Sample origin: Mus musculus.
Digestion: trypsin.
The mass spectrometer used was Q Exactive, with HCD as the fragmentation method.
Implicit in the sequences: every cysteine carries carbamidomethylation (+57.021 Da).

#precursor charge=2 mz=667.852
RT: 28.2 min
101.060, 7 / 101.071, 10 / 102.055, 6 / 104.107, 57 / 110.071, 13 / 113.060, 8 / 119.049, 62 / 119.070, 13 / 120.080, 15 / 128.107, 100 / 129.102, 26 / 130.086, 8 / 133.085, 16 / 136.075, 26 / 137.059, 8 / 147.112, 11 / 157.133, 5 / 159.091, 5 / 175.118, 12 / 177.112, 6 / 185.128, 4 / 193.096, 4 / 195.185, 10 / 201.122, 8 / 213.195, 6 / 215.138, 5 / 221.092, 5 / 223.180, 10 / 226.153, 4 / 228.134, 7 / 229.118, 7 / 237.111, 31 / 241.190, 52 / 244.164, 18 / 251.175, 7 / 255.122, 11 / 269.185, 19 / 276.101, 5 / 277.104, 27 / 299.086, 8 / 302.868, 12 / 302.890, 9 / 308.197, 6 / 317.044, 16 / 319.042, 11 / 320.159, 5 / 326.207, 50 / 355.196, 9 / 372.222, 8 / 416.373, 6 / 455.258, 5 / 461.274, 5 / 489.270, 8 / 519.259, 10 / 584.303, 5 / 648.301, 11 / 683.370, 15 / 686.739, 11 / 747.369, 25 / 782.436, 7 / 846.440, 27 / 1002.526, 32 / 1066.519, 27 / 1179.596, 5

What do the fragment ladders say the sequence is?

From precursor m/z 667.852 and charge 2+, the neutral mass comes to 1333.689 Da.

From the C-terminus, the y series, with water plus one proton (19.018) as its origin:
y1 147.112: +128.094 = K
y2 244.164: +97.052 = P
y3 372.222: +128.058 = Q
y4 519.259: +147.037 = M(+15.99)
y5 648.301: +129.042 = E
y6 747.369: +99.068 = V
y7 846.440: +99.071 = V
y9 1066.519: +220.079 = a gap that may be G + Y (this step gives no order)
y10 1179.596: +113.077 = L/I
Beyond the last y ion, up to the whole peptide (MH+): 155.10 = L/I with the terminal +42.01

b-ion series, N-terminus onward, starting at 1.007 (a proton):
b? 269.185: +268.178 = residues not identified by this step
b? 326.207: +57.022 = G
b? 489.270: +163.063 = Y

Peptide match (+42.01)-ILGYVVEM(+15.99)QPK; calc. mass 1333.695 Da. These steps cannot tell L from I.

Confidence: 0.85
Peak assignments:
* 101.07 = Q immonium
* 102.06 = E immonium
* 128.11 = a1
* 129.10 = y1-H2O
* 130.09 = y1-NH3
* 136.08 = Y immonium
* 147.11 = y1
* 193.10 = int GY-CO
* 201.12 = int VE-CO
* 221.09 = int GY
* 226.15 = y2-H2O
* 229.12 = int VE
* 241.19 = a2
* 244.16 = y2
* 251.18 = b2-H2O
* 269.19 = b2
* 276.10 = int M(+15.99)Q
* 308.20 = b3-H2O
* 320.16 = int GYV
* 326.21 = b3
* 355.20 = y3-NH3
* 372.22 = y3
* 455.26 = y4-CH4SO
* 461.27 = a4
* 489.27 = b4
* 519.26 = y4
* 584.30 = y5-CH4SO
* 648.30 = y5
* 683.37 = y6-CH4SO
* 747.37 = y6
* 782.44 = y7-CH4SO
* 846.44 = y7
* 1002.53 = y9-CH4SO
* 1066.52 = y9
* 1179.60 = y10